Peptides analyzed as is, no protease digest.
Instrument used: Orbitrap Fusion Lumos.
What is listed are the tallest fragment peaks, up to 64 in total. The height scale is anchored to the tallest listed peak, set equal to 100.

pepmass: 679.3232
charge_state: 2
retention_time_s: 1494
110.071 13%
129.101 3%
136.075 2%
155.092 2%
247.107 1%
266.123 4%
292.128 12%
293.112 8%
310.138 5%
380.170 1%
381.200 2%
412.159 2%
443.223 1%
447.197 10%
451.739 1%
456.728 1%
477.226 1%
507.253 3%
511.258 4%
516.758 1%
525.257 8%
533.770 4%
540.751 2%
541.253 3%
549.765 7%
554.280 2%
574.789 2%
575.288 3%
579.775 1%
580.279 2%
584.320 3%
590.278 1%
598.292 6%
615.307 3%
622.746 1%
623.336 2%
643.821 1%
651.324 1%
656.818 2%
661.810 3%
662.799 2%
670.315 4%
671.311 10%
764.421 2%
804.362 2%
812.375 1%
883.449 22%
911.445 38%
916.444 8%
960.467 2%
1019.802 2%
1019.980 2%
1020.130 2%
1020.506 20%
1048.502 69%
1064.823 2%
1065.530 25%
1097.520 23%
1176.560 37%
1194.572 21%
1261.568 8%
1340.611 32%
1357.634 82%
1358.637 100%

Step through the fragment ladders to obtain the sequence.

With m/z 679.3232 and charge 2+, the precursor has a neutral mass of 1356.632 Da.

y-ion series, C-terminus onward, starting at 19.018 (water plus a proton):
y2 310.138: +291.120 = a gap consistent with Q + Y
y3 447.197: +137.059 = H
y(n) 804.362: +357.165 = residues left unassigned
y(n) 960.467: +156.105 = R
y(n) 1097.520: +137.053 = H
y(n) 1194.572: +97.052 = P
Between the last y ion and the whole peptide (MH+): 163.07 = Y

From the N-terminus, the b series, with one proton (1.007) as its origin:
b(n) 554.280: +553.273 = residues left unassigned
b(n) 812.375: +258.095 = a mass that would fit E + E
b(n) 911.445: +99.070 = V
b(n) 1048.502: +137.057 = H
b(n) 1176.560: +128.058 = Q
Beyond the last b ion, up to the whole peptide (MH+, less water): 163.07 = Y

What the steps support is YPHR<gap 258.095>VHQY; they leave the rest open.

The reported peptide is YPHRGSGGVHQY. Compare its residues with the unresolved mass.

258.095 Da is GSGG, whose residues add up to 258.096.
Total: 1356.632 Da calculated, 1356.632 Da from the precursor.

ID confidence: high
Annotation:
| m/z | ion |
|---|---|
| 310.138 | y2+ |
| 447.197 | y3+ |
| 804.362 | y8+ |
| 960.467 | y9+ |
| 1097.520 | y10+ |
| 1194.572 | y11+ |
| 554.280 | b4+ |
| 812.375 | b8+ |
| 911.445 | b9+ |
| 1048.502 | b10+ |
| 1176.560 | b11+ |
| 292.128 | y2-H2O+ |
| 293.112 | y2-NH3+ |
| 540.751 | y10-NH3++ |
| 380.170 | b3-H2O+ |
| 579.775 | b11-H2O++ |
| 883.449 | a9+ |
| 1020.506 | a10+ |
| 670.315 | prec-H2O++ |
| 1357.634 | prec+ |
| 110.071 | imm(H) |
| 136.075 | imm(Y) |
| 1358.637 | prec+ iso1 |